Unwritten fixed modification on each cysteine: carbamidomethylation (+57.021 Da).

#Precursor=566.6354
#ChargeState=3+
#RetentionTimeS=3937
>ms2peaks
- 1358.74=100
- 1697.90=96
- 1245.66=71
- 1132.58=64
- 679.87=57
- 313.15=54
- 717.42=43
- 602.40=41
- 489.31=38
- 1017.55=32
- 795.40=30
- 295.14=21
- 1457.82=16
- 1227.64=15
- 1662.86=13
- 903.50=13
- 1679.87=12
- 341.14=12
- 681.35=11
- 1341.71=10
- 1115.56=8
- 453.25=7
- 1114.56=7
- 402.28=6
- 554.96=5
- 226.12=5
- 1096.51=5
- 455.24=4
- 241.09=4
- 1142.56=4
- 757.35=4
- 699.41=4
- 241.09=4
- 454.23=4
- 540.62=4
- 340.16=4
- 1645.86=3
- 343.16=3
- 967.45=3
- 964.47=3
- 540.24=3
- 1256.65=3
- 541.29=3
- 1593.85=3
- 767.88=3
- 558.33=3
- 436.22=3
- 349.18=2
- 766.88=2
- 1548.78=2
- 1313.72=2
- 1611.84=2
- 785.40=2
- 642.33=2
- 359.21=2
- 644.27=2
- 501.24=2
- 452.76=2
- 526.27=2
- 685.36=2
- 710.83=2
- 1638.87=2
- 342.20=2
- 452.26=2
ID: S[Dehydrated]NGVILDNWDLSVKR [85%]
Mods: dehydration on S1
Formula: C75H120N22O23
Calculated monoisotopic mass: 1696.8897 Da
Precursor error: -3.1 ppm
Protein: Chemotaxis protein MotB (SAMN05444388_11065, A0A1M5SNU0)
Protein positions: 194-208
Taxon: Flavobacterium johnsoniae
Neutral mass: 1696.884 Da
Fragment annotation:
ion	m/z
b3	241.09
b4	340.16
internal ILD	342.20
internal LDN	343.16
y6 2+	359.21
y3	402.28
b5-NH3	436.22
y7 2+	452.26
y7 2+ isotope	452.76
b5	453.25
y4	489.31
y5	602.40
y11 2+	679.87
b7	681.35
y6-H2O	699.41
y6	717.42
b8	795.40
y7	903.50
y8	1017.55
b10	1096.51
y9-H2O	1114.56
y9-NH3	1115.56
y9	1132.58
y10-H2O	1227.64
y10	1245.66
y11-NH3	1341.71
y11	1358.74
y12	1457.82
y14-NH3	1611.84
precursor	1697.90

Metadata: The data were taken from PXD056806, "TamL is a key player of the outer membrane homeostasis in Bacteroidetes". The specimen is from Flavobacterium johnsoniae. Digestion: trypsin. Spectra from timsTOF Pro.